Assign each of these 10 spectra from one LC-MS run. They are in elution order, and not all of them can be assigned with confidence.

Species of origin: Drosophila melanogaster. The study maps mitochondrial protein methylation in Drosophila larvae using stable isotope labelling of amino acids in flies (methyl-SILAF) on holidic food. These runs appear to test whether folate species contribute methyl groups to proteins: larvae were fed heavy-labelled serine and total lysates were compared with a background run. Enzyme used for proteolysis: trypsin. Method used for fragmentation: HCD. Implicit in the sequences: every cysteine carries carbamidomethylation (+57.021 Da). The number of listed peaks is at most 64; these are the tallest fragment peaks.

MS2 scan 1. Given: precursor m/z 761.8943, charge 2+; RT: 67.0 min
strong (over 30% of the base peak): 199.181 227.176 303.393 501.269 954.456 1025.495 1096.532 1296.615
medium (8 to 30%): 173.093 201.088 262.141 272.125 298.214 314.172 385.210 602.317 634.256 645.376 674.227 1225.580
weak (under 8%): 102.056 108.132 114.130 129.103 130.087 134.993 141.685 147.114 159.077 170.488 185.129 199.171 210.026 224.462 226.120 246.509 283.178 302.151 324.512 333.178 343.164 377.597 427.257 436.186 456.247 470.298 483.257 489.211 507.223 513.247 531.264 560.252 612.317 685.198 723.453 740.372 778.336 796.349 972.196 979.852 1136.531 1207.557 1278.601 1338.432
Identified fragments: 147.114 [y1 +K] | 262.141 [y2 +D] | 333.178 [y3 +A] | 501.269 [y5 +PA] | 602.317 [y6 +T] | 954.456 [y10] | 1025.495 [y11 +A] | 513.247 [y11(2+)] | 1096.532 [y12 +A] | 1225.580 [y13 +E] | 1296.615 [y14 +A] | 227.176 [b2 +II] | 298.214 [b3 +A] | 427.257 [b4 +E] | 129.103 [y1-H2O] | 130.087 [y1-NH3] | 483.257 [y5-H2O] | 1207.557 [y13-H2O] | 1278.601 [y14-H2O] | 199.181 [a2] | 173.093 [internal-AE-CO] | 185.129 [internal-IA] | 201.088 [internal-AE] | 272.125 [internal-AEA] | 314.172 [internal-IAE] | 343.164 [internal-AEAA] | 385.210 [internal-IAEA] | 102.056 [immonium E]
Call: IIAEAAN(-nh3)GPTTPAADK, 0.70; or anything else, 0.30

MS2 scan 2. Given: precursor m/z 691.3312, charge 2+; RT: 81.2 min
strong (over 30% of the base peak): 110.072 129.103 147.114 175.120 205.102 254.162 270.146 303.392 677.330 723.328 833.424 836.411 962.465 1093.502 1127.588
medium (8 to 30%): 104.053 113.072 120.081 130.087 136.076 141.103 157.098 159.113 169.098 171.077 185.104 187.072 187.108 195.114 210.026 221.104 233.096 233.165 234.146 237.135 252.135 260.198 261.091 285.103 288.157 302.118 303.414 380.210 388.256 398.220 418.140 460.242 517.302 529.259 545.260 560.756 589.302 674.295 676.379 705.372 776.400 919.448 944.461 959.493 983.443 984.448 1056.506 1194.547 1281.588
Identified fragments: 147.114 [y1 +K] | 260.198 [y2 +L] | 388.256 [y3 +Q] | 517.302 [y4 +E] | 677.330 [y5 +C] | 776.400 [y6 +V] | 833.424 [y7 +G] | 962.465 [y8 +E] | 1093.502 [y9 +M] | 1194.547 [y10 +T] | 1281.588 [y11 +S] | 187.108 [b2 +VS] | 288.157 [b3 +T] | 129.103 [y1-H2O] | 130.087 [y1-NH3] | 944.461 [y8-H2O] | 169.098 [b2-H2O] | 270.146 [b3-H2O] | 159.113 [a2] | 418.140 [internal-CEQ] | 104.053 [immonium M]
Call: VSTMEGVCEQLK at M+1, 0.99
Modified residues: only the fixed ones
Molecular formula: C56H97N15O21S2
Cleavages seen: 11 of 11
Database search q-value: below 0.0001
Protein match: GH17475p (Dmel\CG7778, Q9VLN8)
Residues: 213-224
Residues whose order the peaks leave open: none

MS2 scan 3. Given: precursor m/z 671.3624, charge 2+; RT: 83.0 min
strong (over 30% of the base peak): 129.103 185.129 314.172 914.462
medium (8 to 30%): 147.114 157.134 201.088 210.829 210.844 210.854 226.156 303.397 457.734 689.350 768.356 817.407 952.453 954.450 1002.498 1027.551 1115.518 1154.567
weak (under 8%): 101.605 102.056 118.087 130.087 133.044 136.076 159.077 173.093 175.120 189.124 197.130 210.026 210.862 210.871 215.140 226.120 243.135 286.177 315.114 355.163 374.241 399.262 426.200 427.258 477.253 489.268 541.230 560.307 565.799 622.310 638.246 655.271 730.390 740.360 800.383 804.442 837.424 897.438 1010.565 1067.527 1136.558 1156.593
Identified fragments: 147.114 [y1 +K] | 374.241 [y3 +NI] | 489.268 [y4 +D] | 560.307 [y5 +A] | 689.350 [y6 +E] | 817.407 [y7 +Q] | 914.462 [y8 +P] | 457.734 [y8(2+)] | 1027.551 [y9 +L] | 1156.593 [y10 +E] | 185.129 [b2 +LA] | 314.172 [b3 +E] | 427.258 [b4 +L] | 129.103 [y1-H2O] | 130.087 [y1-NH3] | 800.383 [y7-NH3] | 897.438 [y8-NH3] | 157.134 [a2] | 286.177 [a3] | 399.262 [a4] | 173.093 [internal-AE-CO] | 201.088 [internal-AE] | 215.140 [internal-EL-CO] | 226.120 [internal-PQ] | 243.135 [internal-EL] | 355.163 [internal-PQE] | 426.200 [internal-PQEA] | 541.230 [internal-PQEAD] | 655.271 [internal-PQEADN] | 102.056 [immonium E]
Call: LAELPQEADNIK at M+1, 0.99
Modified residues: none
Molecular formula: C58H97N15O21
Cleavages seen: 9 of 11
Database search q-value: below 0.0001
Protein match: 5'-nucleotidase domain-containing protein 1 (Nt5a, Q961B3)
Residues: 379-390
Residues whose order the peaks leave open: L1-A2, N10-I11

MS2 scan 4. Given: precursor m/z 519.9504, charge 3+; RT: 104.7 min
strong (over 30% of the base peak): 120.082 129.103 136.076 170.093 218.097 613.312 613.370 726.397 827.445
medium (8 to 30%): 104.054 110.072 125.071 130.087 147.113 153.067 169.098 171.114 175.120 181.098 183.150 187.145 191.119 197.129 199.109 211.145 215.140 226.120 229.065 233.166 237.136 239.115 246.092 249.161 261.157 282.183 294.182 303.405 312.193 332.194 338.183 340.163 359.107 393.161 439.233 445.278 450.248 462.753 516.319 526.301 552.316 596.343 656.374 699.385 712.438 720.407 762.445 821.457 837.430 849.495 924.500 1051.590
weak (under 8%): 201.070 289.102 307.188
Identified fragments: 147.113 [y1 +K] | 261.157 [y2 +N] | 332.194 [y3 +A] | 445.278 [y4 +L] | 516.319 [y5 +A] | 613.370 [y6 +P] | 307.188 [y6(2+)] | 712.438 [y7 +V] | 849.495 [y8 +H] | 1051.590 [y10 +TT] | 526.301 [y10(2+)] | 656.374 [y12(2+) +FL] | 246.092 [b2 +NM] | 393.161 [b3 +F] | 129.103 [y1-H2O] | 130.087 [y1-NH3] | 596.343 [y6-NH3] | 229.065 [b2-NH3] | 218.097 [a2] | 282.183 [internal-PAL] | 338.183 [internal-THV] | 340.163 [internal-TTH] | 439.233 [internal-TTHV] | 104.054 [immonium M] | 110.072 [immonium H] | 120.082 [immonium F]
Call: NMFLTTHVPALANK at M+1, 0.99
Modified residues: none
Molecular formula: C70H113N19O19S
Cleavages seen: 11 of 13
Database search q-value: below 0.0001
Protein match: HL04814p (slf, Q8SZK9)
Residues: 55-68
Residues whose order the peaks leave open: N1-M2

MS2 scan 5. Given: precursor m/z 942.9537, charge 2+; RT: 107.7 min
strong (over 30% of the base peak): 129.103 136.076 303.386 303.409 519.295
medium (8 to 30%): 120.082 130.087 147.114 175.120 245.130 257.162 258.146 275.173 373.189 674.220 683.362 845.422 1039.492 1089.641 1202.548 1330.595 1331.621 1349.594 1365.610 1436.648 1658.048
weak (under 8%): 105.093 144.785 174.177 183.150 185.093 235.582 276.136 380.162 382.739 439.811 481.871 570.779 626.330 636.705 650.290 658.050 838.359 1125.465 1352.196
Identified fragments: 147.114 [y1 +K] | 275.173 [y2 +Q] | 519.295 [y4 +PF] | 845.422 [y6 +YY] | 1331.621 [y11] | 1039.492 [b9] | 1202.548 [b10 +Y] | 1365.610 [b11 +Y] | 129.103 [y1-H2O] | 130.087 [y1-NH3] | 257.162 [y2-H2O] | 258.146 [y2-NH3] | 373.189 [b3-NH3] | 650.290 [b5-NH3] | 245.130 [internal-PF] | 276.136 [internal-FQ] | 120.082 [immonium F] | 136.076 [immonium Y]
Call: KFNYNSGLDYYPFQK at M+1, 0.90
Modified residues: none
Molecular formula: C90H122N20O25
Cleavages seen: 6 of 14
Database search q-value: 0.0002
Protein match: Small ribosomal subunit protein bS6m (mRpS6, Q9VZD5)
Residues: 133-147
Residues whose order the peaks leave open: K1-Y4, N5-D9, P12-F13

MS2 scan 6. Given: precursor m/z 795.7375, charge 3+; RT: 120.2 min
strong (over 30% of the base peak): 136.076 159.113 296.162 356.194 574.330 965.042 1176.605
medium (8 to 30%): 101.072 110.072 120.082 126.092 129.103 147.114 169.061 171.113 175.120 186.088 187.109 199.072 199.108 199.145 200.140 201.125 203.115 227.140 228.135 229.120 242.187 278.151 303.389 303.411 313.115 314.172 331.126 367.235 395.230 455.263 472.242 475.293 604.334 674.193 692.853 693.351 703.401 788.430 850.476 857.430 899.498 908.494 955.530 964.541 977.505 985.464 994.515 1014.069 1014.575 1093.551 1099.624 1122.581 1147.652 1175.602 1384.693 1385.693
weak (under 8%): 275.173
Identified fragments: 147.114 [y1 +K] | 275.173 [y2 +Q] | 475.293 [y4 +TV] | 604.334 [y5 +E] | 703.401 [y6 +V] | 850.476 [y7 +F] | 1122.581 [y10 +QGS] | 187.109 [b2 +SV] | 472.242 [b5 +VDA] | 985.464 [b10] | 129.103 [y1-H2O] | 977.505 [y9-NH3] | 159.113 [a2] | 314.172 [internal-VVD] | 101.072 [immonium Q] | 120.082 [immonium F] | 136.076 [immonium Y]
Call: SVVDAINDNGYLQGSFVETVQK at M+2, 0.98
Modified residues: none
Molecular formula: C104H163N27O37
Cleavages seen: 10 of 21
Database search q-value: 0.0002
Protein match: Malate dehydrogenase (Mdh1, Q8MQS7)
Residues: 208-229
Residues whose order the peaks leave open: S1-V2, V3-A5, I6-G10, Y11-L12, Q13-S15, T19-V20

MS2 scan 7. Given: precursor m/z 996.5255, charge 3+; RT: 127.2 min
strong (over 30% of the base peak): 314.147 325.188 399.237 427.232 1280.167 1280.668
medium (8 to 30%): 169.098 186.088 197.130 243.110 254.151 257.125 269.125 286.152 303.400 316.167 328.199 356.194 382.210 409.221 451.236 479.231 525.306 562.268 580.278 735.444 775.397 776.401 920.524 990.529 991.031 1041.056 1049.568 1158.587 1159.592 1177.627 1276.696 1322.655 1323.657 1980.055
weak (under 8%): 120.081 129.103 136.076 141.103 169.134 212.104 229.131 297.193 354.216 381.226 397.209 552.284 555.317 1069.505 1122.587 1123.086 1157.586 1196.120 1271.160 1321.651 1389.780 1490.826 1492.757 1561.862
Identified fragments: 397.209 [y3 +YSK] | 525.306 [y4 +K] | 735.444 [y6 +PI] | 920.524 [y9 +GGA] | 1049.568 [y10 +E] | 1177.627 [y11 +Q] | 1276.696 [y12 +V] | 1389.780 [y13 +L] | 1490.826 [y14 +T] | 1561.862 [y15 +A] | 1980.055 [y19] | 990.529 [y19(2+)] | 1041.056 [y20(2+) +T] | 1122.587 [y21(2+) +Y] | 1196.120 [y22(2+) +F] | 1280.167 [y24(2+) +PA] | 186.088 [b3 +AGG] | 257.125 [b4 +A] | 314.147 [b5 +G] | 427.232 [b6 +I] | 129.103 [y1-H2O] | 254.151 [y4-H2O(2+)] | 1271.160 [y24-H2O(2+)] | 409.221 [b6-H2O] | 229.131 [a4] | 286.152 [a5] | 399.237 [a6] | 243.110 [internal-GGAG] | 316.167 [internal-PAF] | 479.231 [internal-PAFY] | 580.278 [internal-PAFYT] | 120.081 [immonium F] | 136.076 [immonium Y] | 991.031 [y19(2+) isotope] | 1123.086 [y21(2+) isotope] | 1280.668 [y24(2+) isotope]
Call: AGGAGIPAFYTPTGYATLVQEGGAPIKYSK at M+2, 0.99
Modified residues: none
Molecular formula: C138H209N33O41
Cleavages seen: 18 of 29
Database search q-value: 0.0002
Residues whose order the peaks leave open: A1-G3, P7-A8, P12-Y15, G22-A24, P25-I26, Y28-K30

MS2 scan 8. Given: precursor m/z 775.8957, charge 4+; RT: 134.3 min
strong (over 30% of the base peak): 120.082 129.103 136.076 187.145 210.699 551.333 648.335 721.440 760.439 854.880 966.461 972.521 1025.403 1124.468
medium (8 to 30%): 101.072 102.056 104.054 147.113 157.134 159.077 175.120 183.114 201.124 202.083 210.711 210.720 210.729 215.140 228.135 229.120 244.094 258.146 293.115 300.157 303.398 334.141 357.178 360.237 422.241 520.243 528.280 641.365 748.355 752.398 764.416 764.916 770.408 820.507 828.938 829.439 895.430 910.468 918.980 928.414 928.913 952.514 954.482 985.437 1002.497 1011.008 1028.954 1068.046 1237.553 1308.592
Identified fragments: 147.113 [y1 +K] | 422.241 [y3 +FQ] | 760.439 [y6 +PQI] | 972.521 [y8 +PD] | 764.416 [y13(2+)] | 828.938 [y14(2+) +E] | 910.468 [y15(2+) +Y] | 1011.008 [y17(2+) +NS] | 229.120 [b2 +LD] | 357.178 [b3 +Q] | 520.243 [b4 +Y] | 748.355 [b6 +LD] | 895.430 [b7 +F] | 966.461 [b8 +A] | 129.103 [y1-H2O] | 258.146 [y2-NH3] | 1002.497 [y17-NH3(2+)] | 201.124 [a2] | 334.141 [internal-DFA] | 101.072 [immonium Q] | 102.056 [immonium E] | 120.082 [immonium F] | 136.076 [immonium Y] | 764.916 [y13(2+) isotope] | 829.439 [y14(2+) isotope]
Call: LDQYLDFAINSYEVQAEKPDPQIFQK at M+1, 0.98
Modified residues: none
Molecular formula: C142H211N33O45
Cleavages seen: 14 of 25
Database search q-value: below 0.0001
Protein match: Rhythmically expressed gene 2 protein (Reg-2, Q94915)
Residues: 157-182
Residues whose order the peaks leave open: L1-D2, L5-D6, N10-S11, V14-K18, P19-D20, P21-I23, F24-Q25

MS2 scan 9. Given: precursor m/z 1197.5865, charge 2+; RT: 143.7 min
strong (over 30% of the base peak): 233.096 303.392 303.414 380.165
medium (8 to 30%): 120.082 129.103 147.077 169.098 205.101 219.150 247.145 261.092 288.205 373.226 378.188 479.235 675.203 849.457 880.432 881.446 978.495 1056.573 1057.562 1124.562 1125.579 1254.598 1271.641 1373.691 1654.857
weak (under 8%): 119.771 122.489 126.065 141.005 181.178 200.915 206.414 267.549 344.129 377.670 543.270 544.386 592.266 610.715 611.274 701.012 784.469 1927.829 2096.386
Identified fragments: 147.077 [y1 +Q] | 1124.562 [y9] | 1271.641 [y10 +F] | 233.096 [b2 +TM] | 380.165 [b3 +F] | 479.235 [b4 +V] | 1254.598 [y10-NH3] | 592.266 [b5-H2O] | 205.101 [a2] | 373.226 [internal-PFK] | 378.188 [internal-MFV] | 120.082 [immonium F]
Call: TMFVMEPAITFPFKFTDIEQ at M+2, 0.90
Modified residues: none
Molecular formula: C113H166N22O31S2
Cleavages seen: 6 of 19
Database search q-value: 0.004
Protein match: Probable cytochrome P450 12d1 proximal, mitochondrial (Cyp12d1-p, P82712)
Residues: 502-521
Residues whose order the peaks leave open: T1-M2, M5-T10, P12-E19

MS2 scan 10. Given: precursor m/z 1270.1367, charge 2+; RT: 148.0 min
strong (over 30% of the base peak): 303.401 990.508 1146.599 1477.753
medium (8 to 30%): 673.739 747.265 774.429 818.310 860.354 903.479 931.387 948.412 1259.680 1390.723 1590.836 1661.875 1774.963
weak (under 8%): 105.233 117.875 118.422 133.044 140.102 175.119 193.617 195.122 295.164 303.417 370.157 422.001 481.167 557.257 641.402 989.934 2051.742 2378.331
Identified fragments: 175.119 [y1 +R] | 774.429 [y7] | 903.479 [y8 +E] | 990.508 [y9 +S] | 1146.599 [y11 +GV] | 1259.680 [y12 +I] | 1390.723 [y13 +M] | 1477.753 [y14 +S] | 1590.836 [y15 +I] | 1661.875 [y16 +A] | 1774.963 [y17 +L] | 948.412 [b8] | 370.157 [b3-H2O] | 747.265 [b6-NH3] | 860.354 [b7-NH3] | 931.387 [b8-NH3] | 133.044 [immonium C(cam)]
Call: LCNNMMLAISMIGVSEAMNLAVR at M+1, 0.99
Modified residues: only the fixed ones
Molecular formula: C105H184N30O32S5
Cleavages seen: 11 of 22
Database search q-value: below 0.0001
Residues whose order the peaks leave open: L1-M6, G13-V14, A17-V22